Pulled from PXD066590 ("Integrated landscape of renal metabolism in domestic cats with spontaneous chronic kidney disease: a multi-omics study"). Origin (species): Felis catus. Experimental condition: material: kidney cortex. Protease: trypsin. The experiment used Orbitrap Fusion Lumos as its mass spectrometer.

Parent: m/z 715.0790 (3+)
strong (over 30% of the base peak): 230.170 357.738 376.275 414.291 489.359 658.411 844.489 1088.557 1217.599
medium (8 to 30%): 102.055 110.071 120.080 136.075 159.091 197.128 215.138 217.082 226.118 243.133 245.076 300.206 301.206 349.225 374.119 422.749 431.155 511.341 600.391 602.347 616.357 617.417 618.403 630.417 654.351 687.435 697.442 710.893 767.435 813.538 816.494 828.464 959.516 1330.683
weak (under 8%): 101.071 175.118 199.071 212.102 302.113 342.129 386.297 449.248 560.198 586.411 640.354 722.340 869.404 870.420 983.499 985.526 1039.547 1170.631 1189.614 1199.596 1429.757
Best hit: (tmt)-ALPFWN(deam)EEIVPQIK(tmt)
How sure: 99%
Formula: C97[13C]8H161N19[15N]2O26
Precursor mass error: +1.0 ppm
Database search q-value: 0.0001
Protein: Phosphoglycerate mutase (PGAM1, A0ABI7Y6N8)
Protein positions: 241-254
Protein's organism: Felis catus
Residues whose order the peaks leave open: none
Peak assignments: b4 = 658.41, y1 = 376.28, b2 = 414.29, y2 = 489.36, b5 = 844.49, b8 = 1217.60, y4 2+ = 357.74, whole tag = 230.17, b7 = 1088.56, PQ internal = 226.12, y3 = 617.42, imm(W) = 159.09, y4-NH3 = 697.44, imm(F) = 120.08, a4 = 630.42, b6 = 959.52, a5 = 816.49, N(deam)E internal = 245.08, y5 = 813.54, b1 = 301.21, b9 = 1330.68, N(deam)EE internal = 374.12, N(deam)E-CO internal = 217.08, EI-CO internal = 215.14, y3-NH3 = 600.39, EI internal = 243.13, imm(E) = 102.06, VP internal = 197.13, y4-NH3 2+ = 349.23, WN(deam)E internal = 431.16, b3 = 511.34, WN(deam) internal = 302.11, a8 = 1189.61, b10 = 1429.76, a2 = 386.30, WN(deam)EE internal = 560.20, imm(Q) = 101.07, b8-H2O = 1199.60